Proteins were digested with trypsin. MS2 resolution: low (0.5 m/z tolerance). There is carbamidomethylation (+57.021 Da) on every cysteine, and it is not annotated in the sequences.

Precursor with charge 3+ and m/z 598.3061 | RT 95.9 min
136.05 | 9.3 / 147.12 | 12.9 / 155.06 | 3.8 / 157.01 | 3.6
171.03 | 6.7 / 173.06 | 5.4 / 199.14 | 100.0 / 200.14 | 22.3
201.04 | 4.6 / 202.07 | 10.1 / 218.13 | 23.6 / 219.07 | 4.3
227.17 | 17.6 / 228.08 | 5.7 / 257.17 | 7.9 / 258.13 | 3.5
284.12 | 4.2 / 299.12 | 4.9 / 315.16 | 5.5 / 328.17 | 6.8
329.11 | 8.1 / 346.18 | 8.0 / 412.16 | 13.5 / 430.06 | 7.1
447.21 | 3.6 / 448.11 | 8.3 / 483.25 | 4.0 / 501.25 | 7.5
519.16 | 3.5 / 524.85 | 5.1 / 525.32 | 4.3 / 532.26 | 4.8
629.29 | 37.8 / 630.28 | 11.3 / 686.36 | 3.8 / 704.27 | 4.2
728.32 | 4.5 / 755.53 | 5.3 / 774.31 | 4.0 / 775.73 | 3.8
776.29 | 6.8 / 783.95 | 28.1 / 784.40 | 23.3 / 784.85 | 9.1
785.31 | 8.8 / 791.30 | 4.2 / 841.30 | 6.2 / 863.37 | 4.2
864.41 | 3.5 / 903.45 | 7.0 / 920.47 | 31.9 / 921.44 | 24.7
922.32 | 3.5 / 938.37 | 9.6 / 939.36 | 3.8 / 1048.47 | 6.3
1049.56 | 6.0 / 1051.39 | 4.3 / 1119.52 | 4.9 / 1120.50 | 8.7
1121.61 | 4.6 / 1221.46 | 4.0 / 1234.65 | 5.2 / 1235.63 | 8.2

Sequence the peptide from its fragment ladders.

The precursor, m/z 598.3061 with charge state 3+, has neutral mass 1791.896 Da.

In the y series, reading runs from the C-terminus and begins at water plus a proton (19.018):
y1 147.12: +128.10 = K/Q
y2 218.13: +71.01 = A
y3 346.18: +128.05 = K/Q
y4 532.26: +186.08 = W
y5 629.29: +97.03 = P
y6 776.29: +147.00 = F
y7 863.37: +87.08 = S
y8 920.47: +57.10 = G
y9 1048.47: +128.00 = K/Q
y10 1119.52: +71.05 = A
y11 1234.65: +115.13 = D
From the last y ion up to MH+: 558.25 = a gap, left open

b ions: N-terminus first, starting mass one proton (1.007):
b2 227.17: +226.16 = a gap (could be E + P, or L/I + L/I, in either order)
b3 284.12: +56.95 = G

The complement of y 1234.65 lies 275.14 from b 284.12: a gap (could be C(+57.02) + D, or F + K/Q, or K/Q + M(+15.99), in either order)

That gives <gap 226.16>G<gap 275.14>DA(K/Q)GSFPW(K/Q)A(K/Q); these steps do not settle the rest.

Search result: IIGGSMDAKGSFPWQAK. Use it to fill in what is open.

226.16: II, 226.168 by calculation
275.14: GSM, 275.094 by calculation
Calculated mass 1791.898 Da; observed 1791.896 Da.

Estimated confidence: near certain, 99%
Peak labels: y1+ 147.12 | y2+ 218.13 | y3+ 346.18 | y4+ 532.26 | y5+ 629.29 | y5++ 315.16 | y6+ 776.29 | y7+ 863.37 | y8+ 920.47 | y9+ 1048.47 | y9++ 524.85 | y10+ 1119.52 | y11+ 1234.65 | y11+++ 412.16 | y14++ 755.53 | y15++ 783.95 | b2+ 227.17 | b3+ 284.12 | y3-H2O+ 328.17 | y3-NH3+ 329.11 | y8-NH3+ 903.45 | a2+ 199.14 | y5+ M+1 630.28